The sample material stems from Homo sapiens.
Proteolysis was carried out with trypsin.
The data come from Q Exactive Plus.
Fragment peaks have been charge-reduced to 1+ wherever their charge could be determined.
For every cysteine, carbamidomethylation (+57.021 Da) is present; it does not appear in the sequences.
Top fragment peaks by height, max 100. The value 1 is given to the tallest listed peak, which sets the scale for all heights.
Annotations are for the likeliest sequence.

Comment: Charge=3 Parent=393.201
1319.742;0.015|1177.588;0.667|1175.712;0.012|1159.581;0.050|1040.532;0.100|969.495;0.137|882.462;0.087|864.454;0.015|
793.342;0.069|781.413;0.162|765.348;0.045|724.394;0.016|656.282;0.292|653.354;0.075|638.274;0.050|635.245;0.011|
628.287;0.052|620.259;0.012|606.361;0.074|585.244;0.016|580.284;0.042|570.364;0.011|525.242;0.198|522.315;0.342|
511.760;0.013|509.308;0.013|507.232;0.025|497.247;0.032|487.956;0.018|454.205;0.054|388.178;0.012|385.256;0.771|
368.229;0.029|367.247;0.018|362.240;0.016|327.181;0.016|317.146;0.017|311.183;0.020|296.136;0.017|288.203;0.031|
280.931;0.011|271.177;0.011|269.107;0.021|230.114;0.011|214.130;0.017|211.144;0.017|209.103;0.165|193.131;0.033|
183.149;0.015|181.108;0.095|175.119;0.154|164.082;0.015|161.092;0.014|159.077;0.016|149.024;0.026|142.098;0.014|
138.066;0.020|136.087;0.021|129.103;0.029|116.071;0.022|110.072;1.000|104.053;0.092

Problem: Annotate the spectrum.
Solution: {"y(1)": 175.119, "y(2)": 288.203, "y(3)": 385.256, "y(3)^2": 193.131, "y(4)": 522.315, "y(5)": 653.354, "y(5)^2": 327.181, "y(6)": 724.394, "y(7)": 781.413, "y(8)": 882.462, "y(9)": 969.495, "y(10)": 1040.532, "b(2)": 209.103, "b(3)": 296.136, "b(5)": 454.205, "b(6)": 525.242, "b(7)": 656.282, "b(8)": 793.342, "y(2)-NH3": 271.177, "y(3)-H2O": 367.247, "y(3)-NH3": 368.229, "y(8)-H2O": 864.454, "y(10)-H2O^2": 511.760, "b(6)-H2O": 507.232, "b(7)-H2O": 638.274, "a(2)": 181.108, "a(6)": 497.247, "a(7)": 628.287, "a(8)": 765.348, "p": 1177.588, "internal AS": 159.077, "internal PL-CO": 183.149, "internal PL": 211.144, "internal TGA": 230.114, "internal MH": 269.107, "internal ASTG": 317.146, "Imm-M": 104.053, "Imm-H": 110.072}

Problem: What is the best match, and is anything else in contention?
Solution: {"HASTGAMHPLR": "99%"}

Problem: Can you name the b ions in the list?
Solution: b2, b3, b5, b6, b7 and b8.